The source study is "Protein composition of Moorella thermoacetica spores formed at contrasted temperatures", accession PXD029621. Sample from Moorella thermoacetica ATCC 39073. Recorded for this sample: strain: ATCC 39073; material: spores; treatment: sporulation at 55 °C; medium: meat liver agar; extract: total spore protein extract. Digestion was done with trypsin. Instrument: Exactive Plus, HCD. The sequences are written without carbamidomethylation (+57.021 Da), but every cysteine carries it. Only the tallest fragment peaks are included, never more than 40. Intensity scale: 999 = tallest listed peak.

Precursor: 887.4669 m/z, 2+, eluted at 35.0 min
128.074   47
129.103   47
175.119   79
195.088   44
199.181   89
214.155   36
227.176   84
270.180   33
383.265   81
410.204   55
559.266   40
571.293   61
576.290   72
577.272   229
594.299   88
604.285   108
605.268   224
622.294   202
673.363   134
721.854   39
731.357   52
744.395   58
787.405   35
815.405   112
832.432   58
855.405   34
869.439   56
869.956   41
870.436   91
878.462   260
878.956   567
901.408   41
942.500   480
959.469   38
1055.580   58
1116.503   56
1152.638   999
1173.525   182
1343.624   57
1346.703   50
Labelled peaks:
y1 +R	175.119
y6	673.363
y7 +A	744.395
y9 +PT	942.500
y10 +L	1055.580
y11 +P	1152.638
b6	622.294
b8 +PL	832.432
b4-H2O	410.204
b6-H2O	604.285
b6-NH3	605.268
b8-NH3	815.405
a2	214.155
a6	594.299
prec-H2O++	878.462
prec-NH3++	878.956
int. GH	195.088
Best candidate: QLAN(deam)GHPLPTAPSQVSR
Probability correct: 85%
Mods: deamidation on N4; Calculated monoisotopic mass: 1772.9169 Da; Precursor mass error: +1.3 ppm; Protein: Stage 0 sporulation protein A homolog (spo0A, P52941); Position in protein: 121-137; Taxon: Moorella thermoacetica; Observed mass: 1772.919 Da